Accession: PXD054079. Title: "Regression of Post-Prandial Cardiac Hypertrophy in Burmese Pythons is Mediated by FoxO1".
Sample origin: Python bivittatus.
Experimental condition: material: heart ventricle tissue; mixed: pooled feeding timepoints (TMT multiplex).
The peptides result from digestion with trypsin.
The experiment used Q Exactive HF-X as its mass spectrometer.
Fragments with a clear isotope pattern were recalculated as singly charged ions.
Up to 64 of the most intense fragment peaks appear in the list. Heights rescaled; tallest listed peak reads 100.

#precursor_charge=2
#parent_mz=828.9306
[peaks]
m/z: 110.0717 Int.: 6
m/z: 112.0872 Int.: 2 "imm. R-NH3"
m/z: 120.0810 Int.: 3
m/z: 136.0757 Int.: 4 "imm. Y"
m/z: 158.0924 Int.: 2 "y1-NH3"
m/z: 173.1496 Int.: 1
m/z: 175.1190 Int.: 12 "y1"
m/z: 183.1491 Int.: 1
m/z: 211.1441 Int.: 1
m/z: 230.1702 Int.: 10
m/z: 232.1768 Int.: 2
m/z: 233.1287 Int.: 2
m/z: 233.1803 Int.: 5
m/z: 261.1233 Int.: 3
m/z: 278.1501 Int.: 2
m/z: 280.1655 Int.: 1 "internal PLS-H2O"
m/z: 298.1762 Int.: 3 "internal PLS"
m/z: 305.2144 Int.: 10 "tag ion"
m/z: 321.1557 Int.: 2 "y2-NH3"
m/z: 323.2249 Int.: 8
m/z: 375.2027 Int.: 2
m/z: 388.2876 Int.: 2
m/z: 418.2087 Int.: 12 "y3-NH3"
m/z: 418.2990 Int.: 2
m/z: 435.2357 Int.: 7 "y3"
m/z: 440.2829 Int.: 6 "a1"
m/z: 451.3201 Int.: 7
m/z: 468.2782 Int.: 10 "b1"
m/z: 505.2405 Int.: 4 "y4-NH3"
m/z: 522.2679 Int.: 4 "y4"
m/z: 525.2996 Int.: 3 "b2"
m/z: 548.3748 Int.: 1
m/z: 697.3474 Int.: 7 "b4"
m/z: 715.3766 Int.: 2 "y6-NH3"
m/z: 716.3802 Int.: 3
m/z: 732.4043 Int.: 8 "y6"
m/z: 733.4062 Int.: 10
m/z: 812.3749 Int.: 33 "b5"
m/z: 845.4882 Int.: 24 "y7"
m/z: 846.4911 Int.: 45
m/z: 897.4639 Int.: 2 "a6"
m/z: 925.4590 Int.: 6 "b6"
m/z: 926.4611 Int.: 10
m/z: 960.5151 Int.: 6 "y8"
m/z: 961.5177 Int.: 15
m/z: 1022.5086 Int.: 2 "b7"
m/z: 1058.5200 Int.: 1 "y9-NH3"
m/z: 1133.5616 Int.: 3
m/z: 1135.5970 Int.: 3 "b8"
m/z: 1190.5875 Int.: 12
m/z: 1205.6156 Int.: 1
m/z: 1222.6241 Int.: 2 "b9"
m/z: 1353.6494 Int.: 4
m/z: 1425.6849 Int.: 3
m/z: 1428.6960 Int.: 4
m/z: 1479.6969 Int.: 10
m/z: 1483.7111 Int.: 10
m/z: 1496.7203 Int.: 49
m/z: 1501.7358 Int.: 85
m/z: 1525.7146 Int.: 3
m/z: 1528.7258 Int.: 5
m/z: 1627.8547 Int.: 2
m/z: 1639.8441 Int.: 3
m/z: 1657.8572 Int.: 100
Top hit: [TMTpro]-YGGDDIPLSPYR (very strong)
Modified residues: a TMTpro tag on the N-terminus
Mass error: -0.8 ppm
Matched intensity: 29%
Bond coverage: 9 of 11
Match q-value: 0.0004
From protein: Filamin-B isoform X1 (FLNB, A0A9F2NB81)
Residues: 1625-1636
Precursor neutral mass: 1655.847 Da